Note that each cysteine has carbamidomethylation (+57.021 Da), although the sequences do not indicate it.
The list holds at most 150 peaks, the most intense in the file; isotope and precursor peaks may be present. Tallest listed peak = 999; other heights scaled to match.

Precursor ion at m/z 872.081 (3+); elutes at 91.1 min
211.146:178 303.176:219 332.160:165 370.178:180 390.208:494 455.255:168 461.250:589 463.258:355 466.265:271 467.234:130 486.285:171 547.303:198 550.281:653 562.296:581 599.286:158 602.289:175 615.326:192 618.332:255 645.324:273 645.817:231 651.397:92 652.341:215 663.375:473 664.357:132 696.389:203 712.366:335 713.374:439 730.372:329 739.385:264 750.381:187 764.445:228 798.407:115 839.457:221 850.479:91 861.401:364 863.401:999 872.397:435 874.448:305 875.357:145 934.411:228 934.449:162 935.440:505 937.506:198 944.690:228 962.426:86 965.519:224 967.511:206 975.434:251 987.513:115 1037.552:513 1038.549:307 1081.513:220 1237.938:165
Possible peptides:
* ALSETLDMNSLLNMFADWTASQR (0.99)
Modified residues: none | Calculated monoisotopic mass: 2613.2203 Da | Explained intensity: 34% | Cleavages seen: 11 of 22 | Measured neutral mass: 2613.221 Da | Order not shown by the fragments: A1-L6, S10-M14, D17-W18, Q22-R23
Ion assignments: 303.176 (y2), 390.208 (y3), 461.250 (y4), 562.296 (y5), 863.401 (y7), 934.449 (y8), 1081.513 (y9), 615.326 (b6), 730.372 (b7), 861.401 (b8), 975.434 (b9), 934.411 (y16-NH3^2), 712.366 (b7-H2O)

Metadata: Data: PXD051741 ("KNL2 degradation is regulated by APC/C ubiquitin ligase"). The sample was prepared from Arabidopsis thaliana. The sample: extract: IgG bead affinity purification, in-gel tryptic digest. Protease: trypsin. Data acquired on maXis.